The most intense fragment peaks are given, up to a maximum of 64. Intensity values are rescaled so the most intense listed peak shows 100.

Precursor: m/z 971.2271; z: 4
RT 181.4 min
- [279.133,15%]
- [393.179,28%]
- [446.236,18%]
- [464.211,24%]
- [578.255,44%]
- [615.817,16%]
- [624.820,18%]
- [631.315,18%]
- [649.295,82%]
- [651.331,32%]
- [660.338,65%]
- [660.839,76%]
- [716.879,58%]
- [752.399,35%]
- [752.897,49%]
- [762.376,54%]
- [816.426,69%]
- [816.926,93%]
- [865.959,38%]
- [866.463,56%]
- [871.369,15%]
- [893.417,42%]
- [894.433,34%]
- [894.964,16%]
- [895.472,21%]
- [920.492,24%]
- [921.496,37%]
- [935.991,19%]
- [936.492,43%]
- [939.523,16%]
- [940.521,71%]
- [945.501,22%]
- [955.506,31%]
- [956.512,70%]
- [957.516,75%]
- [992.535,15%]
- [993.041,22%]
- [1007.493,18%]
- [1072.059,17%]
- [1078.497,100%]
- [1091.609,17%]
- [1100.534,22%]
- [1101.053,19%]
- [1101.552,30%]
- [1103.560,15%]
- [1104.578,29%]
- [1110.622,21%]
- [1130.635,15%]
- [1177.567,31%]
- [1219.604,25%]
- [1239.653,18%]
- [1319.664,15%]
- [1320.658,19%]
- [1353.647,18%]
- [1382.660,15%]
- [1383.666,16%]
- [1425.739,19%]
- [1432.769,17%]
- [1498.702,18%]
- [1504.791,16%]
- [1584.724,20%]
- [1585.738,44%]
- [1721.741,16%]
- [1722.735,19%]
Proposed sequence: IAAHARPVEDSTAIAQVGTISAGNDEEVGQMIANAMDK with an M+1 precursor, 0.85
Modified residues: none
Intensity explained: 57%
Backbone bonds with an ion: 15 of 37
Order taken from the database: I1-T12, G18-A22, G23-E27, G29-Q30, M36-K38
Peak identities: y3 at 393.179, y4 at 464.211, y5 at 578.255, y6 at 649.295, y7 at 762.376, y8 at 893.417, y10 at 1078.497, y11 at 1177.567, y16 at 1721.741, b12(2+) at 624.820, b13 at 1319.664, b13(2+) at 660.338, b14(2+) at 716.879, b15(2+) at 752.399, b16(2+) at 816.426, b17(2+) at 865.959, b12-H2O(2+) at 615.817, b13-H2O(2+) at 651.331, b19-H2O(2+) at 935.991, b19-NH3(2+) at 936.492, b20-H2O(2+) at 992.535, b22-NH3(2+) at 1072.059, b13(2+)+i at 660.839, b15(2+)+i at 752.897, b16(2+)+i at 816.926, b17(2+)+i at 866.463, b20-H2O(2+)+i at 993.041, b13+i at 1320.658, y16+i at 1722.735

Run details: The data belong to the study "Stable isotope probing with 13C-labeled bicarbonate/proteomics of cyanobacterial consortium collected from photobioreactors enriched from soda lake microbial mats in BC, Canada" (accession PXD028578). Sample details: organism: cyanobacterial consortium (Candidatus Phormidium alkaliphilum with heterotrophic bacteria); material: cell pellet; treatment: 13C-bicarbonate (2% 13C); setting: stirred photobioreactor, 16:8 h light:dark. The proteins had been digested by trypsin. Fragment spectra were generated by HCD and measured on Q Exactive.